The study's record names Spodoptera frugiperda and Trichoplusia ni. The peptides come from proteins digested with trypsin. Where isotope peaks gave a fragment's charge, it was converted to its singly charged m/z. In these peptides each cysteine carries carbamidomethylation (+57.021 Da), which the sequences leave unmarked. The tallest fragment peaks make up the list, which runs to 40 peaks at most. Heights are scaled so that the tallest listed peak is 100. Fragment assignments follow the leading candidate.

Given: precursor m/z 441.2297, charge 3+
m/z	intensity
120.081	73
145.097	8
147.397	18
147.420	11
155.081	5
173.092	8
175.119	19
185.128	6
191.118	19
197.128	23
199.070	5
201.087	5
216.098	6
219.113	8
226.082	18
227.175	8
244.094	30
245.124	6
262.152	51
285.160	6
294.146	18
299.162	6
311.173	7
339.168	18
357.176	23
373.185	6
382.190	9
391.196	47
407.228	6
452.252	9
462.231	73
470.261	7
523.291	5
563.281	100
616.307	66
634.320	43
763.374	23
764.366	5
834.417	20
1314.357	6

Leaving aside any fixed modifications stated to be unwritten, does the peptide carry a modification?
No, none to report.

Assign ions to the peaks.
175.119 (y1 +R) | 262.152 (y2 +S) | 391.196 (y3 +E) | 462.231 (y4 +A) | 563.281 (y5 +T) | 634.320 (y6 +A) | 244.094 (b2 +EN) | 357.176 (b3 +L) | 470.261 (b4 +L) | 245.124 (y2-NH3) | 373.185 (y3-H2O) | 616.307 (y6-H2O) | 763.374 (y7-H2O) | 764.366 (y7-NH3) | 382.190 (y7-H2O(2+)) | 834.417 (y8-H2O) | 226.082 (b2-H2O) | 339.168 (b3-H2O) | 452.252 (b4-H2O) | 523.291 (b5-H2O) | 216.098 (a2) | 145.097 (int. AT-CO) | 155.081 (int. AT-H2O) | 173.092 (int. AT) | 185.128 (int. LA) | 191.118 (int. AF-CO) | 201.087 (int. AE) | 219.113 (int. AF) | 227.175 (int. LL) | 120.081 (imm. F)

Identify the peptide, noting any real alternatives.
1. ENLLAFATAESR: confident

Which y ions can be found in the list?
y1, y2, y3, y4, y5 and y6.

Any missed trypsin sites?
None.

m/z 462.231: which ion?
The ion y4 accounts for m/z 462.231: the last 4 residues (AESR), charge 1+.

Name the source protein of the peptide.
Gem-associated protein 5-like (LOC113507272, A0A7E5WYK4, Trichoplusia ni), residues 589 to 600.